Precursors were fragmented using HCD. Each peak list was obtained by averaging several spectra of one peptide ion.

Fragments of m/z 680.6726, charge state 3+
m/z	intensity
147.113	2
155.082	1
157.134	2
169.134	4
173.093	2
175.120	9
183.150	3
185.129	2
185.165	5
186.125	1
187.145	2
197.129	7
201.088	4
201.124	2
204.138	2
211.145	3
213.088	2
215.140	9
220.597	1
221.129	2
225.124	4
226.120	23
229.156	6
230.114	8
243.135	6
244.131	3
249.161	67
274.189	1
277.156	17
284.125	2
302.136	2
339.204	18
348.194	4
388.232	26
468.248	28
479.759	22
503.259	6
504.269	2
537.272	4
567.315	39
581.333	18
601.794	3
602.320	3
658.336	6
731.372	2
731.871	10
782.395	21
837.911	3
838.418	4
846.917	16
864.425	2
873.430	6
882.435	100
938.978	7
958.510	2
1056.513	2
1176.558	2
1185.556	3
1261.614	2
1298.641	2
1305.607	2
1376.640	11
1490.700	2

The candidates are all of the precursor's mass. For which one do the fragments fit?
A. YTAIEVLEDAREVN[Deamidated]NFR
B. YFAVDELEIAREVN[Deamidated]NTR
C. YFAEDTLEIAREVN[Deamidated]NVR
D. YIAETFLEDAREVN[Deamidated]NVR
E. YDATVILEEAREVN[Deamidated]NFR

The answer is D, YIAETFLEDAREVN[Deamidated]NVR. Totals of matched b and y ions: 5 for A, 6 for B, 9 for C, 17 for D and 4 for E.

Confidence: 0.95
Interpreted peaks: 157.134 (int. IA-CO), 173.093 (int. AE-CO), 175.120 (y1), 185.129 (int. IA), 201.088 (int. AE), 215.140 (int. LE-CO), 225.124 (int. LE-H2O), 243.135 (int. LE), 249.161 (a2), 274.189 (y2), 277.156 (b2), 284.125 (int. AET-H2O), 302.136 (int. AET), 348.194 (b3), 388.232 (y3), 479.759 (y8++), 503.259 (y4), 504.269 (y4 13C), 537.272 (y9++), 601.794 (y10++), 658.336 (y11++), 731.372 (y6), 731.871 (y12++), 782.395 (y13++), 837.911 (y14-H2O++), 838.418 (y14-H2O++ 13C), 846.917 (y14++), 873.430 (y15-H2O++), 882.435 (y15++), 938.978 (y16++), 958.510 (y8), 1056.513 (y9-NH3), 1185.556 (y10-NH3), 1298.641 (y11-NH3)